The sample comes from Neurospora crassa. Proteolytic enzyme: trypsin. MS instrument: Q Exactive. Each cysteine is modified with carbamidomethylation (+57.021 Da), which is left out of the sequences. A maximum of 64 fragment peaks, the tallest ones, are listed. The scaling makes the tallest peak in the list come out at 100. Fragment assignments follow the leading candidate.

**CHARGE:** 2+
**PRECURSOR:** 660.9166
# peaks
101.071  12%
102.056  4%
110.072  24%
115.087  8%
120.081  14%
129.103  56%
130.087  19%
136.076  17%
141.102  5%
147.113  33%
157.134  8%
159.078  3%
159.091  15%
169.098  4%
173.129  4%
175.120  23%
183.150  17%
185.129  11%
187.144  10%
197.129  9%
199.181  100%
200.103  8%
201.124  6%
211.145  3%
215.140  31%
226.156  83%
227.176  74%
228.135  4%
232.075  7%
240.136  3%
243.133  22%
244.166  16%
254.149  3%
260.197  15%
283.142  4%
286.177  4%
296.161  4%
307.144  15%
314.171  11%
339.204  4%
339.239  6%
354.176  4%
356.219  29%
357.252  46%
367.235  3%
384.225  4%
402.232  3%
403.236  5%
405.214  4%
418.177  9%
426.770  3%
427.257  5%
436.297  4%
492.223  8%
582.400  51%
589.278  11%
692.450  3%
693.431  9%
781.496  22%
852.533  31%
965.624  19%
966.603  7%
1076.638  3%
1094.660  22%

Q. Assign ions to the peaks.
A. 147.113 is y1 +K; 260.197 is y2 +I; 357.252 is y3 +P; 582.400 is y5 +PK; 781.496 is y7 +AQ; 852.533 is y8 +A; 426.770 is y8++; 965.624 is y9 +L; 1094.660 is y10 +E; 227.176 is b2 +LL; 356.219 is b3 +E; 129.103 is y1-H2O; 130.087 is y1-NH3; 339.239 is y3-H2O; 693.431 is y6-NH3; 199.181 is a2; 157.134 is internal LA-CO; 183.150 is internal PI-CO; 185.129 is internal LA; 200.103 is internal AQ; 211.145 is internal PI; 215.140 is internal LE-CO; 226.156 is internal PK; 243.133 is internal LE; 296.161 is internal ELA-H2O; 314.171 is internal ELA; 384.225 is internal LAAQ; 427.257 is internal LELA; 101.071 is Imm-Q; 102.056 is Imm-E

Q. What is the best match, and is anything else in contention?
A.
- LLELAAQPKPIK - 99%

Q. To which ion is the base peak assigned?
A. m/z 199.181: a2, the first 2 residues (LL), charge 1+, minus CO.

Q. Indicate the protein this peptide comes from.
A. DUF2423 domain-containing protein (NCU06214, Q7SBA9), residues 37 to 48.